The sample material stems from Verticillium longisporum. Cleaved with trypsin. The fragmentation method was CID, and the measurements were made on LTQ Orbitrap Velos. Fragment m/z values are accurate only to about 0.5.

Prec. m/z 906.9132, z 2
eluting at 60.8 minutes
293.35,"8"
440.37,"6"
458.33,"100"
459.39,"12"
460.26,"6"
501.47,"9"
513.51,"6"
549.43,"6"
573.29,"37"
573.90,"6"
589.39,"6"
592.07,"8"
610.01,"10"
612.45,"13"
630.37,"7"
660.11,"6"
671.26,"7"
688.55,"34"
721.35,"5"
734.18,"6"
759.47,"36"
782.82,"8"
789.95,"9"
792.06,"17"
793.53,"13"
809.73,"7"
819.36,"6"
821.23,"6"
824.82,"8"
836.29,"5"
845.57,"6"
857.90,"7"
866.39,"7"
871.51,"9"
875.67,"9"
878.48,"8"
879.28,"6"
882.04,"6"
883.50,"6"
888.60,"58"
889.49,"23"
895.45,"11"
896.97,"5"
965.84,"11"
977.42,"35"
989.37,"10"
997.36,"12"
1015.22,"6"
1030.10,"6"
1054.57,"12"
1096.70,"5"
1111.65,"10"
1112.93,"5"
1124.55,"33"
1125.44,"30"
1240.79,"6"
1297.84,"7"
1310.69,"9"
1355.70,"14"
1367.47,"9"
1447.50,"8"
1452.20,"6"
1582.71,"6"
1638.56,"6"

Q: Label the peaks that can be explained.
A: y3 +PWR = 458.33; y4 +D = 573.29; y5 +D = 688.55; y6 +A = 759.47; y8 +AF = 977.42; y9 +F = 1124.55; y10 +W = 1310.69; y13 +QSG = 1582.71; y13++ = 792.06; b9 = 1054.57; b12 +ADD = 1355.70; y3-H2O = 440.37; b7-NH3 = 819.36; y3 13C = 459.39; y9 13C = 1125.44

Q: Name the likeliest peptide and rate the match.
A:
* VMQSGWFAFADDPWR (almost certain, 99%)

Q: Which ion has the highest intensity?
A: It is y3 at m/z 458.33: the last 3 residues (PWR), charge 1+.

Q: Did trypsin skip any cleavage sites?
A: No site was missed.